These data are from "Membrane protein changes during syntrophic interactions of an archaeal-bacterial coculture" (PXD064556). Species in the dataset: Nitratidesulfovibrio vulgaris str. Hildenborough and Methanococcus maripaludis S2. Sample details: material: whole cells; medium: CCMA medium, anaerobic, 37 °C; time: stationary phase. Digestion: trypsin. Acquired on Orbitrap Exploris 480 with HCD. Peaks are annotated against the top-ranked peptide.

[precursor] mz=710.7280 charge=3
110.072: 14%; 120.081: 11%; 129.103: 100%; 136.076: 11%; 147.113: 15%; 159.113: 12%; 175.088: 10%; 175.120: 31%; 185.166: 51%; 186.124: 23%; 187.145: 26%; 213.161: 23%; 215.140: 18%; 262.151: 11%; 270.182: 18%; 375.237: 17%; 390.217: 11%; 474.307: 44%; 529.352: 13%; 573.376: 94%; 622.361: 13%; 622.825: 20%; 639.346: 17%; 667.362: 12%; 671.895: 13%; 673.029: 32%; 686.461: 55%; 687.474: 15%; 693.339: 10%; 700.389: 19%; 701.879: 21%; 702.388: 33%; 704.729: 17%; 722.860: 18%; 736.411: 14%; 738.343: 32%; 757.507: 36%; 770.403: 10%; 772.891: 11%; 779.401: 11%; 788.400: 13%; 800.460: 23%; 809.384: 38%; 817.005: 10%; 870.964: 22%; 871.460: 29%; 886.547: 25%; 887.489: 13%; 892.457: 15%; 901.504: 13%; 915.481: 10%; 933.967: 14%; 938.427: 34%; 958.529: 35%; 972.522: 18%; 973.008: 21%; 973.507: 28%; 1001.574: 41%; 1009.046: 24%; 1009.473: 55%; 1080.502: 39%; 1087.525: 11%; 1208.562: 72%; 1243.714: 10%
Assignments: 175.120 is y(1) | 262.151 is y(2) | 375.237 is y(3) | 474.307 is y(4) | 573.376 is y(5) | 686.461 is y(6) | 757.507 is y(7) | 886.547 is y(8) | 1001.574 is y(9) | 1243.714 is y(12) | 622.361 is y(12)^2 | 671.895 is y(13)^2 | 736.411 is y(14)^2 | 800.460 is y(15)^2 | 901.504 is y(16)^2 | 958.529 is y(17)^2 | 639.346 is y(17)^3 | 1009.046 is y(18)^2 | 673.029 is y(18)^3 | 215.140 is b(2) | 788.400 is b(6) | 622.825 is b(11)^2 | 722.860 is b(13)^2 | 779.401 is b(14)^2 | 770.403 is b(14)-H2O^2 | 187.145 is a(2) | 704.729 is prec-H2O^3 | 185.166 is int(IV-CO) | 186.124 is int(GK) | 213.161 is int(IV)
ID: ITNW[Oxidation]KEVGGKDEAIVVISR, 0.90
Mods: oxidation on W4 | Formula: C94H156N26O30 | Calculated monoisotopic mass: 2129.1481 Da | Mass error: +6.6 ppm | Explained intensity: 49% | Neutral mass: 2129.162 Da | Residues the ladder does not order: G8-K10